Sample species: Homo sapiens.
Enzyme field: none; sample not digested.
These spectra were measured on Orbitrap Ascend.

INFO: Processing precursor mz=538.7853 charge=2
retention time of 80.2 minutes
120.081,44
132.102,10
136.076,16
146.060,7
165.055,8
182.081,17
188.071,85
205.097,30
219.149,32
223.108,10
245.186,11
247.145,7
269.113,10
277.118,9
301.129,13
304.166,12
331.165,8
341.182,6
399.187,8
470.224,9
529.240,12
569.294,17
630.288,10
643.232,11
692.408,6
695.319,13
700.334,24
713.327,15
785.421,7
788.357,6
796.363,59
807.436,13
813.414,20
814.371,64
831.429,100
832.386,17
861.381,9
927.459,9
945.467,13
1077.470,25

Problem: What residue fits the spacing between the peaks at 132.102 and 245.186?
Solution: The residue mass of leucine or isoleucine (L/I) is 113.084, which matches the gap of 113.084.

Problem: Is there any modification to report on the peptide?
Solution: Nope.

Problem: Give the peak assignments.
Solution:
132.10 y1 +I
245.19 y2 +L
301.13 b2 +HY
529.24 b4 +LD
630.29 b5 +T
832.39 b7 +TT
945.47 b8 +L
713.33 b6-18
814.37 b7-18
927.46 b8-18
136.08 Y immonium

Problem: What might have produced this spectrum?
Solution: HYLDTTTLI
Estimated confidence: high, 99%
Could also be: none

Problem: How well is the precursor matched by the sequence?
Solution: By calculation the m/z is 538.7848, which means an error of +1.0 ppm.

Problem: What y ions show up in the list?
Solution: y1 and y2.

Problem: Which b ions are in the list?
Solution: b2, b4, b5, b7 and b8.